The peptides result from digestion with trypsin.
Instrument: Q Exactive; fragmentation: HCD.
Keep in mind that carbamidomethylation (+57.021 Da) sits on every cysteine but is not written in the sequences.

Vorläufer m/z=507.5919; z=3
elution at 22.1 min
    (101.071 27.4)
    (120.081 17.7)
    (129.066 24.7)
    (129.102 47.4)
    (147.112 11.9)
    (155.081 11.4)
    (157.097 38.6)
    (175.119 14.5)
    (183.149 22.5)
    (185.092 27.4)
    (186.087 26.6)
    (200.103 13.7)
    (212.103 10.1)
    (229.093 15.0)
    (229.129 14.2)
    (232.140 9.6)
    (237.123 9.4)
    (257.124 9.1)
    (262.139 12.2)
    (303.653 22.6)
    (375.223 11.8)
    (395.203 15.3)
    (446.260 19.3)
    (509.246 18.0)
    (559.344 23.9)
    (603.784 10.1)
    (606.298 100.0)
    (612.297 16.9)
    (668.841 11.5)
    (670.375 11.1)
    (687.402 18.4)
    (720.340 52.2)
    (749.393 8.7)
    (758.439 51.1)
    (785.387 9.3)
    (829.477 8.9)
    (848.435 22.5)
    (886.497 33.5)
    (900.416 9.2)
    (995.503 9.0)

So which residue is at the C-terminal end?
Arginine (R).

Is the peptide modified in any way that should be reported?
Negative.

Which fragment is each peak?
y1+ +R: 175.119
y2+ +G: 232.140
y3+ +Y: 395.203
y4+ +N: 509.246
y5+ +P: 606.298
y5++: 303.653
y6+ +N: 720.340
y7+ +K: 848.435
y8+ +F: 995.503
y10++ +NN: 612.297
y11++ +I: 668.841
b2+ +SP: 185.092
y10-NH3++: 603.784
a2+: 157.097
int(NP): 212.103
int(NN): 229.093
imm F: 120.081

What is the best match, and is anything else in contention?
SPINNFKNPNYGR (confidence 99%)

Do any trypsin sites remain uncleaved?
The missed-cleavage count is 1, with no cut after K7.